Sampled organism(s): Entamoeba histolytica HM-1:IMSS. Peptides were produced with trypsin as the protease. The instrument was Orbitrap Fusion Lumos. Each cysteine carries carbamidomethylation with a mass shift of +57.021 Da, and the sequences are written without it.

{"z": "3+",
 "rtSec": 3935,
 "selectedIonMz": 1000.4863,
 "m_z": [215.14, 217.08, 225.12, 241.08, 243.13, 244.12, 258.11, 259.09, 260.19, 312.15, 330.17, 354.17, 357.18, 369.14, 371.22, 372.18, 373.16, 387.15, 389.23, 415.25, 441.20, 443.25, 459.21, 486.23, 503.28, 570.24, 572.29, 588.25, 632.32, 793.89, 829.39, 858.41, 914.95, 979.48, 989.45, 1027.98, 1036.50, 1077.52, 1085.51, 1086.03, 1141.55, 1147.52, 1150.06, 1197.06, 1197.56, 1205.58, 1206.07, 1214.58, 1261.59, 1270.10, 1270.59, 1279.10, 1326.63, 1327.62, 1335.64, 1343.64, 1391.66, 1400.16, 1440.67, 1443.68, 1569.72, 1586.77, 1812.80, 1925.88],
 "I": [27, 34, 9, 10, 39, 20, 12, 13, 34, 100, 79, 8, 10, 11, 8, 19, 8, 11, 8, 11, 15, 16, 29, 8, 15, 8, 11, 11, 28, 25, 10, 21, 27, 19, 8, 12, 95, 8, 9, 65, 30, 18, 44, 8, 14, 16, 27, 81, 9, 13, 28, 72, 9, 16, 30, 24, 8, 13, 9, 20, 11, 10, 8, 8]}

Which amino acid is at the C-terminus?
K, lysine.

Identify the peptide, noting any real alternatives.
ISELEEQVNELESRPVGTGNADENEIK
Conf.: very strong

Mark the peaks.
312.15 is b3-H2O+; 1036.50 is y19++; 1214.58 is y22++; 330.17 is b3+; 1279.10 is y23++; 1086.03 is y20++; 1150.06 is y21++; 243.13 is int EL; 217.08 is int SE; 1335.64 is y24++; 1141.55 is y21-NH3++; 459.21 is int SELE; 632.32 is y5+; 1270.59 is y23-NH3++; 914.95 is y17++; 1206.07 is y22-NH3++; 215.14 is int EL-CO; 793.89 is y15++; 1343.64 is y13+; 858.41 is y16++; 1443.68 is y26++; 979.48 is y18++; 1147.52 is y11+; 1205.58 is y22-H2O++; 443.25 is b4+; 503.28 is y4+; 1270.10 is y23-H2O++; 259.09 is int EE; 1400.16 is y25++; 258.11 is int EQ; 1027.98 is y19-NH3++; 369.14 is int EEQ-H2O; 572.29 is b5+; 387.15 is int EEQ; 1586.77 is y15+; 829.39 is b7+; 241.08 is int EE-H2O; 225.12 is int EL-H2O; 989.45 is y9+; 1077.52 is y20-NH3++; 1391.66 is y25-NH3++; 371.22 is y3-H2O+

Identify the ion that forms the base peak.
Ion: b3-H2O+. m/z: 312.15. Corresponds to the first 3 residues (ISE), charge 1+ after loss of water.

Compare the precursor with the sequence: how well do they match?
Theoretical m/z = 1000.4862, thus error = +0.1 ppm.

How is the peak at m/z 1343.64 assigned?
m/z 1343.64 is identified as y13+, representing the last 13 residues (PVGTGNADENEIK), charge 1+.

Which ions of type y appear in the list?
y4, y5, y9, y11, y13, y15, y16, y17, y18, y19, y20, y21, y22, y23, y24, y25 and y26.